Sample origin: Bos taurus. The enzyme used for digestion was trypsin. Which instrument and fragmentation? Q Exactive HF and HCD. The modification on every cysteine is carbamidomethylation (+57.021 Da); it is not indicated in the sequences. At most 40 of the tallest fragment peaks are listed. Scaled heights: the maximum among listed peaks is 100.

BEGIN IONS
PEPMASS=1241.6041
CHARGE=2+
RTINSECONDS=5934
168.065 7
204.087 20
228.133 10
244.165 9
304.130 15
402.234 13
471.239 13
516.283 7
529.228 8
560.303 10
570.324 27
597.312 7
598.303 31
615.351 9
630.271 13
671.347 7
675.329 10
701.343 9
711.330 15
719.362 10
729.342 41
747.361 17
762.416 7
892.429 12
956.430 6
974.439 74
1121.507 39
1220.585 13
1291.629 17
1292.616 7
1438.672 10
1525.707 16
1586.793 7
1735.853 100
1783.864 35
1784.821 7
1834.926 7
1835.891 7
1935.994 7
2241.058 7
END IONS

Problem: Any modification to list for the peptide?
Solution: No reportable modification.

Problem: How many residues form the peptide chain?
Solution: Number of residues: 24.

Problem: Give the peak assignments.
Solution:
| m/z | ion |
|---|---|
| 560.303 | y5+ |
| 675.329 | y6+ +D |
| 974.439 | y9+ +PSD |
| 1121.507 | y10+ +F |
| 1220.585 | y11+ +V |
| 1291.629 | y12+ +A |
| 1438.672 | y13+ +F |
| 1525.707 | y14+ +S |
| 1735.853 | y16+ +PI |
| 1834.926 | y17+ +V |
| 1935.994 | y18+ +T |
| 228.133 | b3+ +GLG |
| 747.361 | b8+ |
| 956.430 | y9-H2O+ |
| 711.330 | y13-NH3++ |
| 529.228 | b6-H2O+ |
| 630.271 | b7-H2O+ |
| 729.342 | b8-H2O+ |
| 516.283 | internal PISFA |
| 615.351 | internal PISFAV |

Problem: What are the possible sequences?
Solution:
1. GLGMGMTVPISFAVFPSDDGDLQK: 99%

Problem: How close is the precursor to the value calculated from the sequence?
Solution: Error +0.7 ppm vs. calculated m/z 1241.6033.

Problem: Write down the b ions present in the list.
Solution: b3 and b8.